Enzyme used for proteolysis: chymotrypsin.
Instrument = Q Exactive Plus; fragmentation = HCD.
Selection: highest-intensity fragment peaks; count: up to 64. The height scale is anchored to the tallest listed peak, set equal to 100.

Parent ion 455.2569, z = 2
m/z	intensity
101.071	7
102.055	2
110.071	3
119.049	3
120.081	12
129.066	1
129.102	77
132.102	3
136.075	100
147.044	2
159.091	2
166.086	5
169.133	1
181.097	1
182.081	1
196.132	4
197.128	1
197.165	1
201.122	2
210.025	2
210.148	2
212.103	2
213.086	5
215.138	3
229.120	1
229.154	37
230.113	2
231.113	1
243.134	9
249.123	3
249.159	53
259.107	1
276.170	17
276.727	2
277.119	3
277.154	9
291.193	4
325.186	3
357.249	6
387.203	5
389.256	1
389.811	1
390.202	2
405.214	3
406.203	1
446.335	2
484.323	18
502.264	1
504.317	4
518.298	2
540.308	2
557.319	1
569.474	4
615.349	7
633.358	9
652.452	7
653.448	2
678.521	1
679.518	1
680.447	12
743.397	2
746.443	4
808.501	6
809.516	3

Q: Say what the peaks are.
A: {"imm. E": 102.06, "imm. F": 120.08, "y1": 132.10, "imm. Y": 136.08, "internal LE-CO": 215.14, "y2": 229.15, "internal LE": 243.13, "internal EF-CO": 249.12, "a2": 249.16, "internal EF-H2O": 259.11, "internal FK": 276.17, "internal EF": 277.12, "b2": 277.15, "y3": 357.25, "internal EFK-H2O": 387.20, "internal LEF": 390.20, "internal EFK": 405.21, "internal EFKP": 502.26, "y4": 504.32, "internal LEFK": 518.30, "y5-H2O": 615.35, "y5": 633.36, "y6": 746.44}

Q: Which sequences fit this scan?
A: YLEFKPL, firm, 99%

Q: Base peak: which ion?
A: The peak at m/z 136.075 comes from imm. Y, that is, the immonium ion of tyrosine.

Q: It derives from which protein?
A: Clathrin heavy chain 1 (CLTC, Q00610), residues 1411 to 1417.

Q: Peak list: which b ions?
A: b2.

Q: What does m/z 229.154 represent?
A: Ion: y2. m/z: 229.154. Corresponds to the last 2 residues (PL), charge 1+.